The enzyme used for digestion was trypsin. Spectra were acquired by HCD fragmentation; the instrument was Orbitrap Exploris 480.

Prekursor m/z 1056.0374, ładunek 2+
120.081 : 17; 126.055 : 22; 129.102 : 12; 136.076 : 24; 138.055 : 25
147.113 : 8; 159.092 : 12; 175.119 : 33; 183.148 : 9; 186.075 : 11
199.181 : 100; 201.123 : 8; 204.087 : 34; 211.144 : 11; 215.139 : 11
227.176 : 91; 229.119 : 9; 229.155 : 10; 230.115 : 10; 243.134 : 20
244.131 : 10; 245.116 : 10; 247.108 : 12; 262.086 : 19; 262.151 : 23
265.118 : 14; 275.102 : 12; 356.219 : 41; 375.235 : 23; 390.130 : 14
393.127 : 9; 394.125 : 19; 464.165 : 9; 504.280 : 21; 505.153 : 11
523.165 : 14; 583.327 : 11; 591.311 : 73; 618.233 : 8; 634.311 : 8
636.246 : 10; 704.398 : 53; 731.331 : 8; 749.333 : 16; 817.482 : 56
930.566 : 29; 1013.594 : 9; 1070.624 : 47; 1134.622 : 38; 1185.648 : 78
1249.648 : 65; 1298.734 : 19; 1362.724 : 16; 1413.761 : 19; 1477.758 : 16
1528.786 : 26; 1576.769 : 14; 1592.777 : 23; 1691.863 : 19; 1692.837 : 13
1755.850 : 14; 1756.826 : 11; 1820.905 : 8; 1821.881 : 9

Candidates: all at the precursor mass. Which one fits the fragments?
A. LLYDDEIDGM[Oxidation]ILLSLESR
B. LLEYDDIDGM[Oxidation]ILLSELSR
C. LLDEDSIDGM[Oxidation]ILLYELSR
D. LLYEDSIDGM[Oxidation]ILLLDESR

Best fit: B

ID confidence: 0.99
Annotated peaks: a2 (199.181), b2 (227.176), y11-CH4SO (1185.648), y5 (591.311), y11 (1249.648), y7 (817.482), y6 (704.398), y10-CH4SO (1070.624), b3 (356.219), y10 (1134.622), y1 (175.119), y8 (930.566), y14-CH4SO (1528.786), Imm-Y (136.076), y2 (262.151), y3 (375.235), y14 (1592.777), y4 (504.280), int LE (243.134), int YDD (394.125), y12-CH4SO (1298.734), y13-CH4SO (1413.761), y13 (1477.758), b6 (749.333), y12 (1362.724), int EYDD (523.165), y15 (1755.850), int LE-CO (215.139), y9-CH4SO (1013.594), int DI (229.119), int LS (201.123), b5 (634.311), b6-H2O (731.331), y16-CH4SO (1820.905)